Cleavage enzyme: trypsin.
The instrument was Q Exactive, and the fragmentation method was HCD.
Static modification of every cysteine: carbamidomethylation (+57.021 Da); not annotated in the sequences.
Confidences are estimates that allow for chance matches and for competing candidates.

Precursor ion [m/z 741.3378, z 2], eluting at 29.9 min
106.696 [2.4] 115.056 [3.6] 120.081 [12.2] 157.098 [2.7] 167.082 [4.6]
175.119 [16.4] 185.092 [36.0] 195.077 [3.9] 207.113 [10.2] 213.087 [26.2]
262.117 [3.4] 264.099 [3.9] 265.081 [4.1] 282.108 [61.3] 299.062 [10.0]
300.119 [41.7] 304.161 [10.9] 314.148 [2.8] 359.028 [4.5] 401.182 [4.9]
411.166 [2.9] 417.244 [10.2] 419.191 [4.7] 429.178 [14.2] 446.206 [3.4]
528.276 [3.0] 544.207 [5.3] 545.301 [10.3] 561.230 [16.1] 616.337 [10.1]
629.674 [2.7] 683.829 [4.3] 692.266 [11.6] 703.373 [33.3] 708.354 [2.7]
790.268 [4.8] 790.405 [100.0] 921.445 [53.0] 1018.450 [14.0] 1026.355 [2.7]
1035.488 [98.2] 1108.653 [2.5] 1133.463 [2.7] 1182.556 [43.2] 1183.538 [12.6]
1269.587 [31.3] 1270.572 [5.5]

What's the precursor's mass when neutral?
Take the m/z, subtract 1.00728, multiply what remains by 2, and you get 1480.661 Da.

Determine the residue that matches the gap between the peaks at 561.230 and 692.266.
The interval measures 131.036 and matches methionine (M), residue mass 131.040.

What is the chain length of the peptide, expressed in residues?
A total of 13 residues.

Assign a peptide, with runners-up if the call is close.
DPSFNMSSAQIER
Confidence: near certain

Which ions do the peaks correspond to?
ion	m/z
Imm-F	120.081
y1	175.119
a2	185.092
b2-H2O	195.077
b2	213.087
internal FN	262.117
b3-H2O	282.108
b3	300.119
y2	304.161
y3	417.244
b4-H2O	429.178
internal PSFN	446.206
y4-NH3	528.276
b5-NH3	544.207
y4	545.301
b5	561.230
y5	616.337
y12++	683.829
b6	692.266
y6	703.373
y7	790.405
y8	921.445
y9	1035.488
y10	1182.556
y11	1269.587

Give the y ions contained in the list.
y1, y2, y3, y4, y5, y6, y7, y8, y9, y10, y11 and y12.

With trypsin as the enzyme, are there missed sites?
No missed cleavages.

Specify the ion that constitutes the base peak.
The ion observed at m/z 790.405 is y7. It represents the last 7 residues (SSAQIER), charge 1+.